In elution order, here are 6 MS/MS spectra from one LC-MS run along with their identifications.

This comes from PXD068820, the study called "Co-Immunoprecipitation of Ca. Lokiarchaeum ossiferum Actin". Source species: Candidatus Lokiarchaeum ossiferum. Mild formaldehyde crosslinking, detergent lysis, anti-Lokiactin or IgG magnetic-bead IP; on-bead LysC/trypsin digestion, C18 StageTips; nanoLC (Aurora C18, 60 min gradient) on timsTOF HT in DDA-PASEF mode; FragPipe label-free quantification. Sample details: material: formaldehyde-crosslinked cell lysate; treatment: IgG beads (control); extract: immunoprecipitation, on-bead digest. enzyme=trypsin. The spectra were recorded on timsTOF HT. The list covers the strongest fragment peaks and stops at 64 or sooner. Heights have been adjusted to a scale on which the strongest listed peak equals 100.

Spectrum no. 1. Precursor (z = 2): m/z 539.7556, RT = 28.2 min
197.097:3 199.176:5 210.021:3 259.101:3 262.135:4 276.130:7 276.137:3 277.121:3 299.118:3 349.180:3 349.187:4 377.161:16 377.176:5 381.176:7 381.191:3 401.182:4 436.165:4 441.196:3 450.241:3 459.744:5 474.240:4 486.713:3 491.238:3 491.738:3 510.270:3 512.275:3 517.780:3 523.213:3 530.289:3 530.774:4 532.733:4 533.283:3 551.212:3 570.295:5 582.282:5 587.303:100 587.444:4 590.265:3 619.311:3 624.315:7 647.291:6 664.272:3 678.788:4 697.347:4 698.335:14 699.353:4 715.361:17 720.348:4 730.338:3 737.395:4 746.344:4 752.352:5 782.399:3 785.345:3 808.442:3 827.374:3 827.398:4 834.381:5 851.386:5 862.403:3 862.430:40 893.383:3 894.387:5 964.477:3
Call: SEFQPIDDK (0.99)
Precursor error: -1.1 ppm
Bonds covered: 5 of 8
Protein's organism: Candidatus Lokiarchaeum
Order not shown by the fragments: S1-E2, P5-I6, D8-K9
Assignments:
197.097 3 ?
199.176 5 ?
210.021 3 ?
259.101 3 ?
262.135 4 y2
276.130 7 ?
276.137 3 ?
277.121 3 ?
299.118 3 ?
349.180 3 y6-18(2+)
349.187 4 ?
377.161 16 y3
377.176 5 ?
381.176 7 ?
381.191 3 ?
401.182 4 ?
436.165 4 ?
441.196 3 int. PIDD
450.241 3 ?
459.744 5 ?
474.240 4 ?
486.713 3 ?
491.238 3 ?
491.738 3 ?
510.270 3 ?
512.275 3 ?
517.780 3 ?
523.213 3 ?
530.289 3 ?
530.774 4 ?
532.733 4 ?
533.283 3 ?
551.212 3 ?
570.295 5 ?
582.282 5 ?
587.303 100 y5
587.444 4 ?
590.265 3 ?
619.311 3 ?
624.315 7 ?
647.291 6 ?
664.272 3 ?
678.788 4 ?
697.347 4 y6-18
698.335 14 y6-17
699.353 4 ?
715.361 17 y6
720.348 4 ?
730.338 3 ?
737.395 4 ?
746.344 4 ?
752.352 5 ?
782.399 3 ?
785.345 3 ?
808.442 3 ?
827.374 3 ?
827.398 4 ?
834.381 5 ?
851.386 5 ?
862.403 3 ?
862.430 40 y7
893.383 3 ?
894.387 5 ?
964.477 3 ?

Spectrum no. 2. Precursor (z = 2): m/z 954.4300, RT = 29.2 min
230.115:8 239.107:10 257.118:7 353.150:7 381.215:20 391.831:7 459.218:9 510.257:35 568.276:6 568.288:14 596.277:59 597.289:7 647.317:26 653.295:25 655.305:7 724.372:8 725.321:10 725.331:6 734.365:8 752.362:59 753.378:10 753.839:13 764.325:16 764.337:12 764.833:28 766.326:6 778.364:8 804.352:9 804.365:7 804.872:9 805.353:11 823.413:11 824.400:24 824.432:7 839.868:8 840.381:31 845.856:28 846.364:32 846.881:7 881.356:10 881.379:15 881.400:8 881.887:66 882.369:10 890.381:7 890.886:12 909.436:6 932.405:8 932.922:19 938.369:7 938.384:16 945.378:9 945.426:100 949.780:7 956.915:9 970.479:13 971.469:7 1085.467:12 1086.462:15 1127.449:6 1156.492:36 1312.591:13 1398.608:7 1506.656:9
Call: TQATGHGVAFC(cam)MHEYAK (0.99)
Precursor error: +0.0 ppm
Bonds covered: 15 of 16
Protein's organism: Candidatus Lokiarchaeum
Order not shown by the fragments: T1-Q2
Assignments:
230.115 8 b2
239.107 10 ?
257.118 7 ?
353.150 7 ?
381.215 20 y3
391.831 7 ?
459.218 9 b5
510.257 35 y4
568.276 6 ?
568.288 14 a6
596.277 59 b6
597.289 7 ?
647.317 26 y5
653.295 25 b7
655.305 7 ?
724.372 8 a8
725.321 10 y12(2+)
725.331 6 ?
734.365 8 b8-18
752.362 59 b8
753.378 10 ?
753.839 13 y13(2+)
764.325 16 b14(2+)
764.337 12 ?
764.833 28 b14(2+) iso1
766.326 6 ?
778.364 8 y6
804.352 9 y14(2+)
804.365 7 ?
804.872 9 ?
805.353 11 ?
823.413 11 b9
824.400 24 ?
824.432 7 ?
839.868 8 y15(2+)
840.381 31 ?
845.856 28 b15(2+)
846.364 32 b15(2+) iso1
846.881 7 ?
881.356 10 ?
881.379 15 b16(2+)
881.400 8 ?
881.887 66 ?
882.369 10 ?
890.381 7 ?
890.886 12 ?
909.436 6 ?
932.405 8 ?
932.922 19 ?
938.369 7 ?
938.384 16 y7
945.378 9 ?
945.426 100 precursor-18(2+)
949.780 7 ?
956.915 9 ?
970.479 13 b10
971.469 7 ?
1085.467 12 y8
1086.462 15 y8 iso1
1127.449 6 ?
1156.492 36 y9
1312.591 13 y11
1398.608 7 b13
1506.656 9 y13

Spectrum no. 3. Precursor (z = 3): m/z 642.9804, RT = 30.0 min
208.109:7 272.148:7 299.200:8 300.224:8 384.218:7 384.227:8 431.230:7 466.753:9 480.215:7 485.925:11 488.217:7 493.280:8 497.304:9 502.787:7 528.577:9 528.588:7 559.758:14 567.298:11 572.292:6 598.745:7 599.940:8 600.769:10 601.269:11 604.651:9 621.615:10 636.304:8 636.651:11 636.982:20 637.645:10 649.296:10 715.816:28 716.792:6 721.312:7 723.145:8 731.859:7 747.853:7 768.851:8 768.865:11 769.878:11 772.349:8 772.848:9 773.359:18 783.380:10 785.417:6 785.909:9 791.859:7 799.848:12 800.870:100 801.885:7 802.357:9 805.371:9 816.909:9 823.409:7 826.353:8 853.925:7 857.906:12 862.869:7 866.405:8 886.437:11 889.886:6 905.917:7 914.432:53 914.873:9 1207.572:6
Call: VGGIGITEPEHGSDAVNM(ox)K (0.90)
Precursor error: +2.1 ppm
Bonds covered: 5 of 18
Protein's organism: Candidatus Lokiarchaeum
Order not shown by the fragments: G2-I4, T7-E8, P9-K19
Assignments:
208.109 7 ?
272.148 7 ?
299.200 8 ?
300.224 8 ?
384.218 7 ?
384.227 8 b5
431.230 7 ?
466.753 9 ?
480.215 7 ?
485.925 11 ?
488.217 7 ?
493.280 8 ?
497.304 9 b6
502.787 7 ?
528.577 9 ?
528.588 7 ?
559.758 14 ?
567.298 11 ?
572.292 6 ?
598.745 7 ?
599.940 8 ?
600.769 10 y11(2+)
601.269 11 y11(2+) iso1
604.651 9 ?
621.615 10 ?
636.304 8 ?
636.651 11 ?
636.982 20 precursor-18(3+)
637.645 10 ?
649.296 10 ?
715.816 28 y13(2+)
716.792 6 ?
721.312 7 ?
723.145 8 ?
731.859 7 ?
747.853 7 ?
768.851 8 ?
768.865 11 y15-64(2+)
769.878 11 ?
772.349 8 y14(2+)
772.848 9 y14(2+) iso1
773.359 18 ?
783.380 10 ?
785.417 6 ?
785.909 9 ?
791.859 7 y15-18(2+)
799.848 12 ?
800.870 100 y15(2+)
801.885 7 ?
802.357 9 ?
805.371 9 ?
816.909 9 ?
823.409 7 ?
826.353 8 ?
853.925 7 ?
857.906 12 ?
862.869 7 ?
866.405 8 ?
886.437 11 ?
889.886 6 ?
905.917 7 y18-17(2+)
914.432 53 y18(2+)
914.873 9 ?
1207.572 6 ?

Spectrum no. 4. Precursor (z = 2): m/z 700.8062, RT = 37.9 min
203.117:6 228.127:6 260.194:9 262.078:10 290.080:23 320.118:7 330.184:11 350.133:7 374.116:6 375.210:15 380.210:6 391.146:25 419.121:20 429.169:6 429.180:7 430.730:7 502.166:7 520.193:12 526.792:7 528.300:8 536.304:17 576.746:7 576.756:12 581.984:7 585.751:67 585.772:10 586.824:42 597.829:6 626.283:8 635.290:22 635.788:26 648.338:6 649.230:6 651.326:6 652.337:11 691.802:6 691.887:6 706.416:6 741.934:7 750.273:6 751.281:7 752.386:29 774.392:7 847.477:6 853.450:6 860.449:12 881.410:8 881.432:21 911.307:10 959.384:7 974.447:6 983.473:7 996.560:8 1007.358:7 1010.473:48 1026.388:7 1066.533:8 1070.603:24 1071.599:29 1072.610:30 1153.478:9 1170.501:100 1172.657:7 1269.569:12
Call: MVC(cam)EETFEDIK (0.99)
Precursor error: -1.5 ppm
Bonds covered: 8 of 10
Protein's organism: Candidatus Lokiarchaeum
Order not shown by the fragments: F7-E8, I10-K11
Assignments:
203.117 6 a2
228.127 6 ?
260.194 9 y2
262.078 10 ?
290.080 23 int. C(cam)E
320.118 7 ?
330.184 11 ?
350.133 7 ?
374.116 6 ?
375.210 15 ?
380.210 6 ?
391.146 25 b3
419.121 20 int. C(cam)EE
429.169 6 ?
429.180 7 ?
430.730 7 ?
502.166 7 ?
520.193 12 b4
526.792 7 ?
528.300 8 ?
536.304 17 ?
576.746 7 y9-18(2+)
576.756 12 ?
581.984 7 ?
585.751 67 y9(2+)
585.772 10 ?
586.824 42 ?
597.829 6 ?
626.283 8 y10-18(2+)
635.290 22 y10(2+)
635.788 26 y10(2+) iso1
648.338 6 ?
649.230 6 b5
651.326 6 y5
652.337 11 ?
691.802 6 precursor-18(2+)
691.887 6 ?
706.416 6 ?
741.934 7 ?
750.273 6 b6
751.281 7 ?
752.386 29 y6
774.392 7 ?
847.477 6 ?
853.450 6 ?
860.449 12 ?
881.410 8 ?
881.432 21 y7
911.307 10 ?
959.384 7 ?
974.447 6 ?
983.473 7 ?
996.560 8 ?
1007.358 7 ?
1010.473 48 y8
1026.388 7 b8
1066.533 8 ?
1070.603 24 ?
1071.599 29 ?
1072.610 30 ?
1153.478 9 y9-17
1170.501 100 y9
1172.657 7 ?
1269.569 12 y10

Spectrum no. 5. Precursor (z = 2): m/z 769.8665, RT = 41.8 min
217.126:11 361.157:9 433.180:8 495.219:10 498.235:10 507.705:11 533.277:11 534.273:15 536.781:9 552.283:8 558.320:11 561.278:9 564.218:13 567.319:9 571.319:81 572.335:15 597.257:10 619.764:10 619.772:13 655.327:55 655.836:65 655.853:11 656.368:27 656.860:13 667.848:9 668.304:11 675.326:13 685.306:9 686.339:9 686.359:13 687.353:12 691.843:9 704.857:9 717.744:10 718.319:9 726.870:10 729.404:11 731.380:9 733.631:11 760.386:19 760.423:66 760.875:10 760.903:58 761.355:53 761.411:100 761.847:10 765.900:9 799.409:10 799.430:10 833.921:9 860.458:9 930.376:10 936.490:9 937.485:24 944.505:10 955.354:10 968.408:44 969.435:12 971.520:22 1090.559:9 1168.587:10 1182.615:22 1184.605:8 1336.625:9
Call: DNPFEHLDPNGVGK (0.99)
Precursor error: +1.5 ppm
Bonds covered: 7 of 13
Protein's organism: Candidatus Lokiarchaeum
Order not shown by the fragments: D1-N2, P3-F4, P9-V12, G13-K14
Assignments:
217.126 11 ?
361.157 9 ?
433.180 8 ?
495.219 10 int. EHLD
498.235 10 ?
507.705 11 ?
533.277 11 y10(2+)
534.273 15 ?
536.781 9 ?
552.283 8 ?
558.320 11 ?
561.278 9 ?
564.218 13 ?
567.319 9 ?
571.319 81 y6
572.335 15 ?
597.257 10 ?
619.764 10 ?
619.772 13 ?
655.327 55 y12(2+)
655.836 65 ?
655.853 11 ?
656.368 27 ?
656.860 13 ?
667.848 9 ?
668.304 11 b12(2+)
675.326 13 ?
685.306 9 ?
686.339 9 y7
686.359 13 ?
687.353 12 ?
691.843 9 ?
704.857 9 ?
717.744 10 ?
718.319 9 ?
726.870 10 ?
729.404 11 ?
731.380 9 ?
733.631 11 ?
760.386 19 ?
760.423 66 ?
760.875 10 ?
760.903 58 ?
761.355 53 precursor-17(2+)
761.411 100 ?
761.847 10 ?
765.900 9 ?
799.409 10 ?
799.430 10 y8
833.921 9 ?
860.458 9 ?
930.376 10 ?
936.490 9 y9
937.485 24 ?
944.505 10 ?
955.354 10 ?
968.408 44 b8
969.435 12 ?
971.520 22 ?
1090.559 9 ?
1168.587 10 ?
1182.615 22 ?
1184.605 8 ?
1336.625 9 ?

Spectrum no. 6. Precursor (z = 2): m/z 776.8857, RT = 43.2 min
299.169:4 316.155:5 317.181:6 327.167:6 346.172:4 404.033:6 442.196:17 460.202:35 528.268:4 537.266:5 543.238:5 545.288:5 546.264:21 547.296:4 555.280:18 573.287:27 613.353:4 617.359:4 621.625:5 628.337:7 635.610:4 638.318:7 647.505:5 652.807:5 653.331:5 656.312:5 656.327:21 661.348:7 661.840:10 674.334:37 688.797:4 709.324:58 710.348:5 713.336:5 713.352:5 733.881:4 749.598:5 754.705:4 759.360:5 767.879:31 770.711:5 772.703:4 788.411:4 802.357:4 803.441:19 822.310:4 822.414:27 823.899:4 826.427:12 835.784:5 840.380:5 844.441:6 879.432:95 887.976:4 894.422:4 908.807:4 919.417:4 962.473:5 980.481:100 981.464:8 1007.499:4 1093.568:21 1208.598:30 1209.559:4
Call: SGSIDLTGLYNQER (0.99)
Precursor error: +2.5 ppm
Bonds covered: 8 of 13
Protein's organism: Candidatus Lokiarchaeum
Order not shown by the fragments: S1-S3, N11-R14
Assignments:
299.169 4 ?
316.155 5 ?
317.181 6 ?
327.167 6 b4-18
346.172 4 ?
404.033 6 ?
442.196 17 b5-18
460.202 35 b5
528.268 4 ?
537.266 5 ?
543.238 5 ?
545.288 5 ?
546.264 21 y4
547.296 4 y9(2+)
555.280 18 b6-18
573.287 27 b6
613.353 4 ?
617.359 4 ?
621.625 5 ?
628.337 7 ?
635.610 4 ?
638.318 7 ?
647.505 5 ?
652.807 5 ?
653.331 5 ?
656.312 5 ?
656.327 21 b7-18
661.348 7 y11(2+)
661.840 10 ?
674.334 37 b7
688.797 4 ?
709.324 58 y5
710.348 5 ?
713.336 5 ?
713.352 5 b8-18
733.881 4 ?
749.598 5 ?
754.705 4 ?
759.360 5 ?
767.879 31 precursor-18(2+)
770.711 5 ?
772.703 4 ?
788.411 4 ?
802.357 4 ?
803.441 19 ?
822.310 4 ?
822.414 27 y6
823.899 4 ?
826.427 12 b9-18
835.784 5 ?
840.380 5 ?
844.441 6 b9
879.432 95 y7
887.976 4 ?
894.422 4 ?
908.807 4 ?
919.417 4 ?
962.473 5 y8-18
980.481 100 y8
981.464 8 ?
1007.499 4 b10
1093.568 21 y9
1208.598 30 y10
1209.559 4 ?